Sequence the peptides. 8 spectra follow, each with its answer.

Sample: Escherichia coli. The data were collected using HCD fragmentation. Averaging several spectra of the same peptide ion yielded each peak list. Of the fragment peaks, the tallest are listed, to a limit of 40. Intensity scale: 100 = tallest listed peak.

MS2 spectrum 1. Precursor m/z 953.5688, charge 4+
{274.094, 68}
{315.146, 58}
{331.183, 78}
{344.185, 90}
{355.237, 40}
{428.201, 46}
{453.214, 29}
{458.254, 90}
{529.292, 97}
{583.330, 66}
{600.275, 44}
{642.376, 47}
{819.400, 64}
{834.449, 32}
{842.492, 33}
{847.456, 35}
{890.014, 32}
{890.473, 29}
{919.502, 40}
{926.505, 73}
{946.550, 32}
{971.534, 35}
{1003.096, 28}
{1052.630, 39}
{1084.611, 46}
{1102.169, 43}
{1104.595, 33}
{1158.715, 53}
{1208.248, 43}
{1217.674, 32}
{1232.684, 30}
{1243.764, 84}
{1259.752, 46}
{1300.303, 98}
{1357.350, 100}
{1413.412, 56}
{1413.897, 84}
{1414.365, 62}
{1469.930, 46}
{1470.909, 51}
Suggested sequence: MGGISIWQLLIIAVIVVLLFGTKKLGSIGSDLGASIK - 0.90
Intensity explained: 39% | Bond coverage: 14 of 36 | Protein: Sec-independent protein translocase protein TatA (tatA, P69428)
Peak labels: QLL internal = 355.237, b5-H2O = 428.201, y9 = 847.456, y18++ = 890.014, y19++ = 946.550, y20++ = 1003.096, y21++ = 1052.630, y22++ = 1102.169, y12 = 1104.595, y23++ = 1158.715, y24++ = 1208.248, y13 = 1217.674, y25++ = 1243.764, y26++ = 1300.303, y28++ = 1413.412, y28++ isotope = 1413.897, y29++ = 1469.930

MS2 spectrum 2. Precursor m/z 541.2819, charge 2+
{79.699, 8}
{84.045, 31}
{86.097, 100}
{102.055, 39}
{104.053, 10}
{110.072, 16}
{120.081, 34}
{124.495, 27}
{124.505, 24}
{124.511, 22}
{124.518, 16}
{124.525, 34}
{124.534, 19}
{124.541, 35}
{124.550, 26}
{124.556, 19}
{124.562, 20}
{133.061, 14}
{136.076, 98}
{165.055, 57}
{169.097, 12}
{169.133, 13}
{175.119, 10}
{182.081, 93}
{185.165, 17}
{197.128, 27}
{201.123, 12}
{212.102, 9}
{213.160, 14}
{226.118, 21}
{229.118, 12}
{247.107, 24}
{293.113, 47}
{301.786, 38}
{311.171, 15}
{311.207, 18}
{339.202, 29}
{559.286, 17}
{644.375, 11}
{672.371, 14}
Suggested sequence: LPGAIGYVEY - 0.90
Intensity explained: 47% | Bond coverage: 3 of 9 | Protein: Phosphate-binding protein PstS (pstS, P0AG82)
Peak labels: imm(E-H2O) = 84.045, imm(L/I) = 86.097, imm(E) = 102.055, imm(Y) = 136.076, y1 = 182.081, PGA internal = 226.118, y2-H2O = 293.113, a4 = 311.207, b4 = 339.202, PGAIGY internal = 559.286, a7 = 644.375, b7 = 672.371

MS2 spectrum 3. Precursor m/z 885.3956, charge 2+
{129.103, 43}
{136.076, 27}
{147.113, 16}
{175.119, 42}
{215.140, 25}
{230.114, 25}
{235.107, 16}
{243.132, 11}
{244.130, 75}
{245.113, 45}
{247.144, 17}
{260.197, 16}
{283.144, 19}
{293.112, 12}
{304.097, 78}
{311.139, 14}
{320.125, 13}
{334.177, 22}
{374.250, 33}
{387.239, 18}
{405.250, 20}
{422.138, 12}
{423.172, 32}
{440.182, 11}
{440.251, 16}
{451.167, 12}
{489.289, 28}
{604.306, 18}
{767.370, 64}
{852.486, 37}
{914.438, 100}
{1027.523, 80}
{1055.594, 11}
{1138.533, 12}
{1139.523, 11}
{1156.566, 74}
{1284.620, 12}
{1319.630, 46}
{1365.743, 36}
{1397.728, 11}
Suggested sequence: MGDFYELFYDDAKR - 0.99
Intensity explained: 59% | Bond coverage: 9 of 13 | Protein: DNA mismatch repair protein MutS (mutS, P23909)
Peak labels: imm(Y) = 136.076, y1 = 175.119, EL-CO internal = 215.140, EL internal = 243.132, FY-CO internal = 283.144, YE internal = 293.112, b3 = 304.097, FY internal = 311.139, GDF internal = 320.125, y3 = 374.250, a4 = 423.172, FYE internal = 440.182, b4 = 451.167, y5 = 604.306, y6 = 767.370, y7 = 914.438, y8 = 1027.523, y9 = 1156.566, y10 = 1319.630

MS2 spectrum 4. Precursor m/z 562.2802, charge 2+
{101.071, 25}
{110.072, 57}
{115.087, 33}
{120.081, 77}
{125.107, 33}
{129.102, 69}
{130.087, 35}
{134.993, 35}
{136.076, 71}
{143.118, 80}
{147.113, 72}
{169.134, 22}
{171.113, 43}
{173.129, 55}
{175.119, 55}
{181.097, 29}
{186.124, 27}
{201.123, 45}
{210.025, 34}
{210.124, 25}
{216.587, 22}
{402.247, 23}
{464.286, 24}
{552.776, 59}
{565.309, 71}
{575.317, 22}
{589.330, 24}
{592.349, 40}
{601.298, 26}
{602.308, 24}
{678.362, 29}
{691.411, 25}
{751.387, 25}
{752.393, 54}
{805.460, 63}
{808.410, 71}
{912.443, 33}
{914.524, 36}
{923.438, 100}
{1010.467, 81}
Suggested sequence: LSDGWYQVR - 0.99
Intensity explained: 35% | Bond coverage: 7 of 8
Peak labels: imm(Q) = 101.071, imm(Y) = 136.076, a2 = 173.129, y1 = 175.119, b2 = 201.123, y3 = 402.247, y4 = 565.309, y5 = 751.387, y6 = 808.410, y7 = 923.438, y8 = 1010.467

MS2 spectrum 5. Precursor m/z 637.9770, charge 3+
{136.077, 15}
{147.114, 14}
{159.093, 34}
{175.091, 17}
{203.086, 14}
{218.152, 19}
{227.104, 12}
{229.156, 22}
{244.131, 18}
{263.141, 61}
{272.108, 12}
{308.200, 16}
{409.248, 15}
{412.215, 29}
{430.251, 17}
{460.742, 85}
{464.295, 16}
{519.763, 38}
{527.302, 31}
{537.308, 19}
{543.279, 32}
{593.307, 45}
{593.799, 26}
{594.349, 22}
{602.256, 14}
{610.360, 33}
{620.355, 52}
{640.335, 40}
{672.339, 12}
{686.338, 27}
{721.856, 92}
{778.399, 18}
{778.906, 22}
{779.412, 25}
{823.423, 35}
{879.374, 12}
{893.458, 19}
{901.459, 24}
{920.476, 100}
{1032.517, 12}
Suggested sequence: MASVSSGMQLPPGFKMPF - 0.90
Intensity explained: 37% | Bond coverage: 5 of 17 | Protein: Nucleoid-associated protein YbaB (ybaB, P0A8B5)
Peak labels: a2 = 175.091, b2 = 203.086, y2 = 263.141, b3-H2O = 272.108, LPP internal = 308.200, y7++ = 412.215, PGFK internal = 430.251, y8++ = 460.742, PPGFK internal = 527.302, y7 = 823.423, b9 = 879.374, y8 = 920.476

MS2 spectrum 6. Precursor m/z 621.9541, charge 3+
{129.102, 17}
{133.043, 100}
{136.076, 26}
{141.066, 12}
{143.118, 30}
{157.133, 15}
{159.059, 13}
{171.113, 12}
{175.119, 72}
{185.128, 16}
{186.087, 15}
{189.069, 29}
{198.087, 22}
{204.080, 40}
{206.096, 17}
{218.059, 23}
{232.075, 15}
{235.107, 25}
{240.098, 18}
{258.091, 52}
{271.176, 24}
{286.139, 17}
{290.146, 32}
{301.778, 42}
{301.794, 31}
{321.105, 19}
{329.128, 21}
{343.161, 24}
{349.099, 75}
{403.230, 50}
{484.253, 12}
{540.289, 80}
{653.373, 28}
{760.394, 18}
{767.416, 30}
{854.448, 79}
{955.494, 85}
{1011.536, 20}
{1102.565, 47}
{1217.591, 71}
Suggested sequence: MGC(cam)AGGIDFTSNLHLDR - 0.99
Intensity explained: 71% | Bond coverage: 12 of 16 | Protein: Cytosol non-specific dipeptidase (pepD, P15288)
Peak labels: imm(C(cam)) = 133.043, GI-CO internal = 143.118, GI internal = 171.113, y1 = 175.119, AGG internal = 186.087, b2 = 189.069, C(cam)A-CO internal = 204.080, GC(cam) internal = 218.059, C(cam)A internal = 232.075, GID internal = 286.139, y2 = 290.146, a3 = 321.105, GGID internal = 343.161, b3 = 349.099, y3 = 403.230, y4 = 540.289, y5 = 653.373, y6 = 767.416, y7 = 854.448, y8 = 955.494, y9 = 1102.565, y10 = 1217.591

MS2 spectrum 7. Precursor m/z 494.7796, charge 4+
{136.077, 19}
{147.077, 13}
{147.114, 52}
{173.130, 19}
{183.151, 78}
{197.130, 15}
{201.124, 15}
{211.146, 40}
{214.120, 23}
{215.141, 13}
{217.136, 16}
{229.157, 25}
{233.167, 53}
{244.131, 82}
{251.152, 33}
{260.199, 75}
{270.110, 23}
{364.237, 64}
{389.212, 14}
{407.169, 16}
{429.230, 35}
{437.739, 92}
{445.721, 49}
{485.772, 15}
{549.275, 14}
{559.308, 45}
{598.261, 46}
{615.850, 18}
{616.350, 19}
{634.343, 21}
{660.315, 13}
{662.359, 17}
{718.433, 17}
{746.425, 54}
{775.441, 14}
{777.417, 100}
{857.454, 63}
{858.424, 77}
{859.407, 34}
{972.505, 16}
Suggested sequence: LLHPGDILFIPRNDDLK - 0.90
Intensity explained: 37% | Bond coverage: 7 of 16 | Protein: Putative polysaccharide export protein GfcE (gfcE, P0A932)
Peak labels: y1 = 147.114, y2 = 260.199, PGD internal = 270.110, b3 = 364.237, HPGD internal = 407.169, y7++ = 429.230, y8++ = 485.772, y9++ = 559.308, PRNDD internal = 598.261, y10++ = 615.850, y10++ isotope = 616.350, a7 = 718.433, b7 = 746.425, y7 = 857.454

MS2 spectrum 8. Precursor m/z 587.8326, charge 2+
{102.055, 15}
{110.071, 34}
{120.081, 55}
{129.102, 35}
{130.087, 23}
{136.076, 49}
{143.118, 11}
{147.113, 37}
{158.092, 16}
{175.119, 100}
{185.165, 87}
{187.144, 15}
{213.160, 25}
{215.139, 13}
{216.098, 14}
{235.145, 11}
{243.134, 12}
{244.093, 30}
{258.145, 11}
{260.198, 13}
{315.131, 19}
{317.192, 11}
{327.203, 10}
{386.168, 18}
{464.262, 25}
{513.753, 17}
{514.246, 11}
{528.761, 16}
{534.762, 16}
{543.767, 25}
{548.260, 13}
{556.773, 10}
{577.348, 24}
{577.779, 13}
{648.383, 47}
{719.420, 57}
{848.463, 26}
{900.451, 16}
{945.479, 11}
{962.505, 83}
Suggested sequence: LVNEAALFAAR - 0.99
Intensity explained: 63% | Bond coverage: 8 of 10 | Protein: ATP-dependent zinc metalloprotease FtsH (ftsH, P0AAI3)
Peak labels: imm(E) = 102.055, imm(F) = 120.081, y1-NH3 = 158.092, y1 = 175.119, a2 = 185.165, b2 = 213.160, NE-CO internal = 216.098, NE internal = 244.093, NEA internal = 315.131, y3 = 317.192, b3 = 327.203, NEAA internal = 386.168, y4 = 464.262, y5 = 577.348, y6 = 648.383, y7 = 719.420, y8 = 848.463, y9-NH3 = 945.479, y9 = 962.505